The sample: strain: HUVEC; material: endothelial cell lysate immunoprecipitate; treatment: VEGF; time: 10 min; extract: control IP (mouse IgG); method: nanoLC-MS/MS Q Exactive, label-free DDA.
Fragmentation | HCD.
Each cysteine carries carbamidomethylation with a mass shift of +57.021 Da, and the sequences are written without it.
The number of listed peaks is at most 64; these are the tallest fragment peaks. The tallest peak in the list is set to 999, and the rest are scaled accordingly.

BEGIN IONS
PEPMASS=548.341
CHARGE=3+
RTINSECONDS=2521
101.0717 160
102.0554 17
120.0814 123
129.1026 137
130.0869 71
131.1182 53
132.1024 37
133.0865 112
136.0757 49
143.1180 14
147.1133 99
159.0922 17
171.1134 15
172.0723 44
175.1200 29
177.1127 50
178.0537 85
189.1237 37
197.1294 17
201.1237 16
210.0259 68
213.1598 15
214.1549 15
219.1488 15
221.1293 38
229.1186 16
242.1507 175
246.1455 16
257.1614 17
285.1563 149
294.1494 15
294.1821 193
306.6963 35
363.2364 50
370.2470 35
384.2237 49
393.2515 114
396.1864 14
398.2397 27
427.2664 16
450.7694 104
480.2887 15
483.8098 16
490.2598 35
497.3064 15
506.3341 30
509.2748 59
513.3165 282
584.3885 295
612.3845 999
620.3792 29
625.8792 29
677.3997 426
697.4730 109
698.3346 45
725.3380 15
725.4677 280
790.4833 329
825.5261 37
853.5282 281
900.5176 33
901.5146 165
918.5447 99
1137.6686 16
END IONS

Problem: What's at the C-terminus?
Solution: Lysine (K)

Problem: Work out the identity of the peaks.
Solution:
147.1133: y1 +K
294.1821: y2 +F
393.2515: y3 +V
197.1294: y3²⁺
506.3341: y4 +I
620.3792: y5 +N
677.3997: y6 +G
790.4833: y7 +L
918.5447: y8 +Q
513.3165: b5
257.1614: b5²⁺
612.3845: b6 +V
306.6963: b6²⁺
725.4677: b7 +L
363.2364: b7²⁺
853.5282: b8 +Q
427.2664: b8²⁺
483.8098: b9²⁺ +L
1137.6686: b11 +GN
625.8792: b12²⁺ +I
129.1026: y1-H2O
130.0869: y1-NH3
901.5146: y8-NH3
584.3885: a6
697.4730: a7
143.1180: internal LG-CO
171.1134: internal LG
172.0723: internal GN
201.1237: internal IS
213.1598: internal VI
214.1549: internal LQ-CO
242.1507: internal LQ
285.1563: internal LGN
384.2237: internal GNIV
398.2397: internal GVLQ
101.0717: immonium Q
120.0814: immonium F

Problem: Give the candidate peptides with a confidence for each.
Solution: RVISGVLQLGNIVFK, probability 0.99

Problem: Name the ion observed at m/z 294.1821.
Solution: That's y2 at m/z 294.1821, in other words the last 2 residues (FK), charge 1+.

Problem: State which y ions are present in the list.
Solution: y1, y2, y3, y4, y5, y6, y7 and y8.